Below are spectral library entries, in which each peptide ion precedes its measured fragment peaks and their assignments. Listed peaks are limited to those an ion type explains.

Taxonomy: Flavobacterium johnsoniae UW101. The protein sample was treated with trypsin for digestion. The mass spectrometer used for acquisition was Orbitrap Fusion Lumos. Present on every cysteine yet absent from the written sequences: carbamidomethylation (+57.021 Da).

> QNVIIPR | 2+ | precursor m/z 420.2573
```
101.070 <9> [a1]
175.118 <37> [y1]
226.082 <15> [b2-NH3]
255.145 <39> [y2-NH3]
272.171 <65> [y2]
324.168 <13> [b3-H2O]
325.151 <16> [b3-NH3]
385.255 <100> [y3]
411.251 <21> [prec-H2O^2+]
498.339 <57> [y4]
597.407 <31> [y5]
711.453 <17> [y6]
```
Match probability: 0.99